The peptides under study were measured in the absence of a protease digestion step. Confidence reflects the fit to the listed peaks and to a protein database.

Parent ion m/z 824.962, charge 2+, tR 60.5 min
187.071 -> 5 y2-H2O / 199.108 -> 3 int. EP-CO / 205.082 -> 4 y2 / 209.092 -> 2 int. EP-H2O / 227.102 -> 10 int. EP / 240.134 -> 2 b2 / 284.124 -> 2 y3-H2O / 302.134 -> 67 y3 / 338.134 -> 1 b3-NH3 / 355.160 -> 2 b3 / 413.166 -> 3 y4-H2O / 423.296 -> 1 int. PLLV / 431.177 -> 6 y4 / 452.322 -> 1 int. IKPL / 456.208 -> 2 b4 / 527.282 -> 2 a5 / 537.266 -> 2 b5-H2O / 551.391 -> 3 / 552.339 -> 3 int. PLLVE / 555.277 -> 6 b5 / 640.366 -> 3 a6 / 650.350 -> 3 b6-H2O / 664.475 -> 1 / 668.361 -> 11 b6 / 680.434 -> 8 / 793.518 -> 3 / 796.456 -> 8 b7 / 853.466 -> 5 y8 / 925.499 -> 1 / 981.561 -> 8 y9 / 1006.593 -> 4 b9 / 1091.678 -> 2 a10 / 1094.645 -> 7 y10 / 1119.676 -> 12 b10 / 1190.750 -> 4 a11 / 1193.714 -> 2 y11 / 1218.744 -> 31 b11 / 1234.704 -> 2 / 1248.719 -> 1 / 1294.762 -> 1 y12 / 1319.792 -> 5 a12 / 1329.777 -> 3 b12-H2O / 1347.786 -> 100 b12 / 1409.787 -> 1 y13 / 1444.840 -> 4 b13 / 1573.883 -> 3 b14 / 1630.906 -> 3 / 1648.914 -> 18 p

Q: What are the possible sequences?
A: (-17.03)-QKDTVIKPLLVEPEG (firm, 99%)

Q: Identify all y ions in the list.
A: y2, y3, y4, y8, y9, y10, y11, y12 and y13.